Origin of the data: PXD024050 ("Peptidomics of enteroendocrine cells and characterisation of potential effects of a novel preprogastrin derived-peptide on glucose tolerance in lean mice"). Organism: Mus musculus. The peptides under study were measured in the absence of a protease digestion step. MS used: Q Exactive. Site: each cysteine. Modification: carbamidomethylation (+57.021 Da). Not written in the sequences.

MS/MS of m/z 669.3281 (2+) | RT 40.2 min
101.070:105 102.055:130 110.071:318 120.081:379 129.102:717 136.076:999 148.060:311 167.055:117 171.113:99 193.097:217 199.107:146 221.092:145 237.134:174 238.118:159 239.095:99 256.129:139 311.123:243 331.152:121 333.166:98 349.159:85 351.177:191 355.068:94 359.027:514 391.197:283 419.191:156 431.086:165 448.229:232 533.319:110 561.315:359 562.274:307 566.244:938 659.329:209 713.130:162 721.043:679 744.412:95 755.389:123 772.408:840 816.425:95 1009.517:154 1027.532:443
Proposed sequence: NPHVNPLPTGYE
Reliability: 0.99
PTMs: none
Calculated monoisotopic mass: 1336.6412 Da
Order not shown by the fragments: N1-H3, P8-G10
Marked peaks: y1 (148.060); y2 (311.123); y5 (566.244); b3 (349.159); b4 (448.229); b5 (562.274); b6 (659.329); b7 (772.408); b10 (1027.532); b3-H2O (331.152); b7-NH3 (755.389); b10-H2O (1009.517); a7 (744.412); internal PT-CO (171.113); internal GY-CO (193.097); internal PT (199.107); internal GY (221.092); internal HV (237.134); internal PTG-H2O (238.118); internal PTG (256.129); internal HVN (351.177); internal PTGY (419.191); imm(E) (102.055); imm(H) (110.071); imm(Y) (136.076)